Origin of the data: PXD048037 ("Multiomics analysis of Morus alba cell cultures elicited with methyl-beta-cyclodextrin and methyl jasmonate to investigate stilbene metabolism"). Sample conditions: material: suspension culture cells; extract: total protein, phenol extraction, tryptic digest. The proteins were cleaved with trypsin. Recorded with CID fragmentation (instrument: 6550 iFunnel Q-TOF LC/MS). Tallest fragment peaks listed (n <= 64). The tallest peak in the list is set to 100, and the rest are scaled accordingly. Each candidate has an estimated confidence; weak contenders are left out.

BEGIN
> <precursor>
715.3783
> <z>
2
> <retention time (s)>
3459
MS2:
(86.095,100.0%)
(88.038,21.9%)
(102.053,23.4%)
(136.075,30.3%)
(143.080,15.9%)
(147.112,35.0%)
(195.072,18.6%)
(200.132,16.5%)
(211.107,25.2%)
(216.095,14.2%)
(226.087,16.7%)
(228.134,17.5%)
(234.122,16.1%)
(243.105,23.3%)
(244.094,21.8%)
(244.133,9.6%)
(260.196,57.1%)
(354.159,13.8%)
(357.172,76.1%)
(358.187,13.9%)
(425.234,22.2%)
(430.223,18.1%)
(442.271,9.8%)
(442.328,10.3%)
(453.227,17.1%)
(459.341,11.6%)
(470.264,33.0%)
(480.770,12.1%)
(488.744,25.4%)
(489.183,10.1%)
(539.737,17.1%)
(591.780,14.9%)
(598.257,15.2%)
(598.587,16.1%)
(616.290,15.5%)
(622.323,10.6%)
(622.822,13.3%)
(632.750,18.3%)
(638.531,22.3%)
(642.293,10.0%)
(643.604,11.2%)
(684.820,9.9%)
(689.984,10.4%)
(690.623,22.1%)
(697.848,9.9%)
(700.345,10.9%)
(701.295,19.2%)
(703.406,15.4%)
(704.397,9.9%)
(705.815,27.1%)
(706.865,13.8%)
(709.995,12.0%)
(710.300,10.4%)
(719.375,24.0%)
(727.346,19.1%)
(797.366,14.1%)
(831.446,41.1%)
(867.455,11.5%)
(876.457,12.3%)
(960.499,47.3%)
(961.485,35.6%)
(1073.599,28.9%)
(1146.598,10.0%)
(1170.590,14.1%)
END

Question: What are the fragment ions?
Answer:
147.112: y1 +K
260.196: y2 +L
703.406: y6
831.446: y7 +Q
960.499: y8 +E
1073.599: y9 +L
228.134: b2 +IN
357.172: b3 +E
470.264: b4 +L
211.107: b2-NH3
453.227: b4-NH3
797.366: b7-NH3
706.865: p-NH3 2+
86.095: L/I immonium

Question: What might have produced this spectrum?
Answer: INELEQSINELK (prob. 99%)

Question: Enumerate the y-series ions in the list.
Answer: y1, y2, y6, y7, y8 and y9.

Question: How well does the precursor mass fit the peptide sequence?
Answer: Error in ppm: -2.8 (calculated m/z 715.3803).

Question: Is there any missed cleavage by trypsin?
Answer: No, none.

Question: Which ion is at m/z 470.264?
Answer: Peak m/z 470.264 -> b4: the first 4 residues (INEL), charge 1+.